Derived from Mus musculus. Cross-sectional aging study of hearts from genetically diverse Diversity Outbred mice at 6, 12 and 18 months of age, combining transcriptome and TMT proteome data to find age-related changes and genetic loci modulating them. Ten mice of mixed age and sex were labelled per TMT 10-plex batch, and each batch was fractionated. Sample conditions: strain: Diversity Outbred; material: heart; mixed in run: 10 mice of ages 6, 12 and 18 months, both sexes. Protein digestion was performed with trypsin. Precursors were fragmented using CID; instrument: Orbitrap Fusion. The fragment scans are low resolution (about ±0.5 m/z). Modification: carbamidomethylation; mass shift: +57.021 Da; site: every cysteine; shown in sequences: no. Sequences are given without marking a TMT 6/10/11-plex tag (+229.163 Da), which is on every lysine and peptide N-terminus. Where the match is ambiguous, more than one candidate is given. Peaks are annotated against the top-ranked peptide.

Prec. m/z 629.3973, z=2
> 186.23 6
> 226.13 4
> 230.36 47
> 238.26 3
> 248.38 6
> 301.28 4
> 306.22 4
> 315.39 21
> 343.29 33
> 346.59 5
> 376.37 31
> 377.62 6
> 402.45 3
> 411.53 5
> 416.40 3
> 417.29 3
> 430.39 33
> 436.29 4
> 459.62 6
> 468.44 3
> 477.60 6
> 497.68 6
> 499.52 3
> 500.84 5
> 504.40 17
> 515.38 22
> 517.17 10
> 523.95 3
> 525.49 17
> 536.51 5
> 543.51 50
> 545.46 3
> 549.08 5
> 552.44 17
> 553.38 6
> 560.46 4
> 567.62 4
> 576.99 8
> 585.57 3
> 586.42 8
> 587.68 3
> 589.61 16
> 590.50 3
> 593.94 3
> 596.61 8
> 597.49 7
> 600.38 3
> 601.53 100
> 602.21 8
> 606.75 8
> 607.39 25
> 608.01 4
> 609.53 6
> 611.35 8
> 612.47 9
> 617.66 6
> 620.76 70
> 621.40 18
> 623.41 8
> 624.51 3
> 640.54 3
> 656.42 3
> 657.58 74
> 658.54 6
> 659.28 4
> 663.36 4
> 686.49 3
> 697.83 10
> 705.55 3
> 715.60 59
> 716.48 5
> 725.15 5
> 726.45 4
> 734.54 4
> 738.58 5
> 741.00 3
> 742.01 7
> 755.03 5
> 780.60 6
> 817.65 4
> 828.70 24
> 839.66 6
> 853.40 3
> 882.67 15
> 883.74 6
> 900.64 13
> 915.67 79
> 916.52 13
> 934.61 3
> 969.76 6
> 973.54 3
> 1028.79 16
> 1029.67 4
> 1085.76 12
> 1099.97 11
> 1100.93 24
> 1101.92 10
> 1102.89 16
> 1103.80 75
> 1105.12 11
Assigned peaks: 601.53 = y3; 915.67 = y6; 657.58 = b4; 620.76 = prec-H2O 2+; 715.60 = y4; 543.51 = b3; 343.29 = b1; 430.39 = b2; 376.37 = y1; 828.70 = y5; 515.38 = a3; 315.39 = a1; 504.40 = y2; 525.49 = b3-H2O; 882.67 = b6; 916.52 = y6 M+1; 658.54 = b4 M+1; 883.74 = b6 M+1; 716.48 = y4 M+1; 402.45 = a2; 640.54 = b4-NH3
First choice: LSINPQK
Chance of being right: 99%
Modified residues: only the fixed ones
Precursor error: -4.6 ppm
Matched intensity: 52%
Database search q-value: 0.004
Precursor neutral mass: 1256.780 Da
Stretches of unproven order: none